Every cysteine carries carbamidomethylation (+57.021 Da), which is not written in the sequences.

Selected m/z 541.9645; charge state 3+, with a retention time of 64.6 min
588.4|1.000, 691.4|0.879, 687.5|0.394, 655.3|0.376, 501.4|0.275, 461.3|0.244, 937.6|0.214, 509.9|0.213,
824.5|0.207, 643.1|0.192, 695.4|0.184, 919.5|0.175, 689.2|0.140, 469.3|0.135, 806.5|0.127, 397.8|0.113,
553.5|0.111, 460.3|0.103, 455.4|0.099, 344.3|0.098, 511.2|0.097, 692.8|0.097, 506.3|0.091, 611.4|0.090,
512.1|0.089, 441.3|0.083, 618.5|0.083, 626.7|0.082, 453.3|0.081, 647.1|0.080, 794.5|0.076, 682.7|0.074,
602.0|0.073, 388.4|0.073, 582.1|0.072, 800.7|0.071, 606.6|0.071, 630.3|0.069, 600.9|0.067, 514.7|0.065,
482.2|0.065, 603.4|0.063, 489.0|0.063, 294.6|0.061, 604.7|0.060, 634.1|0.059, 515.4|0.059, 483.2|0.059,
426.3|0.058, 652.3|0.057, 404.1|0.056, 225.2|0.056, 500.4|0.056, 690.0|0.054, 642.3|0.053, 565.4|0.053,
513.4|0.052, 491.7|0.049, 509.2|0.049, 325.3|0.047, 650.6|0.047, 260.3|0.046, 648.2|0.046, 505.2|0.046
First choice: ELPPEEELVSLQLK [0.99]
Molecular formula: C73H122N16O25
Theoretical neutral mass: 1622.8767 Da
Bonds covered: 9 of 13
Neutral mass: 1622.872 Da
Stretches of unproven order: E1-L2, P4-E6, L13-K14
What each peak is: 260.3 = y2, 388.4 = y3, 501.4 = y4, 588.4 = y5, 687.5 = y6, 344.3 = y6 2+, 800.7 = y7, 643.1 = y11 2+, 691.4 = y12 2+, 695.4 = b6, 824.5 = b7, 937.6 = b8, 469.3 = b8 2+, 225.2 = b2-H2O, 806.5 = b7-H2O, 460.3 = b8-H2O 2+, 509.9 = b9-H2O 2+, 553.5 = b10-H2O 2+

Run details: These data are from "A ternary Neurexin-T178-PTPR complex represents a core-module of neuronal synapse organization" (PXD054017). The study's record names Mus musculus and Rattus norvegicus. Experimental condition: material: brain membrane fraction; genotype: HA-NLGN1 knock-in; treatment: affinity purification with anti-HA-NLGN1; method: Orbitrap Elite, CID top10. Digested with trypsin. Fragmentation was carried out by CID. The fragment scans are low resolution (about ±0.5 m/z).